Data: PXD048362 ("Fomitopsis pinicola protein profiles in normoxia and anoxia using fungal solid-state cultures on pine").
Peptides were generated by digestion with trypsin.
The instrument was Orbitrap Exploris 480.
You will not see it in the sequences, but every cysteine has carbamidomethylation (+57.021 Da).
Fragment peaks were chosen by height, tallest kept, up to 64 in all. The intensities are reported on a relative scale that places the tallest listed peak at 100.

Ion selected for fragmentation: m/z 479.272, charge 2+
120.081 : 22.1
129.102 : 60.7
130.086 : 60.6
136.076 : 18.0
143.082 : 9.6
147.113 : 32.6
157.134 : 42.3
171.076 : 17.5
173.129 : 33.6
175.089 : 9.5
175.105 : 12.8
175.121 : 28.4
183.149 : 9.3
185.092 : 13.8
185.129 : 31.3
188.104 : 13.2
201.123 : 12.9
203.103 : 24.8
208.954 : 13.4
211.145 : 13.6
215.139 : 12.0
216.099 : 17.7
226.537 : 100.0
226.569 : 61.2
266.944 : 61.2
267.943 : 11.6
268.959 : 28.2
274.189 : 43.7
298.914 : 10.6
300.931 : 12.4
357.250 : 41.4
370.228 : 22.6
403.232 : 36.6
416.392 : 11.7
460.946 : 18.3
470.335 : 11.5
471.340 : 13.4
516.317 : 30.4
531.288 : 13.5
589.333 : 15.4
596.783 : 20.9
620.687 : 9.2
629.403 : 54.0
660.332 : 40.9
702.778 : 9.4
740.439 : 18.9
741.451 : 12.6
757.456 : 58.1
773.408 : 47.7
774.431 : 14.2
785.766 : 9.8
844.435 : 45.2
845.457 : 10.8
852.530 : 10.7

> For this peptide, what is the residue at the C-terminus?
Arginine (R)

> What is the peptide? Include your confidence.
LALEQVER [near certain]

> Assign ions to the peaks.
175.121 = y1+, 403.232 = y3+, 531.288 = y4+, 660.332 = y5+, 773.408 = y6+, 185.129 = b2+, 157.134 = a2+

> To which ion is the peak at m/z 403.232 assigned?
It is y3+ at m/z 403.232: the last 3 residues (VER), charge 1+.

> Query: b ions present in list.
b2.

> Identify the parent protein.
Aminoglycoside phosphotransferase domain-containing protein (FOMPIDRAFT_1019415, S8F0Y1, Fomitopsis schrenkii), residues 186 to 193.

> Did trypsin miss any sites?
None present.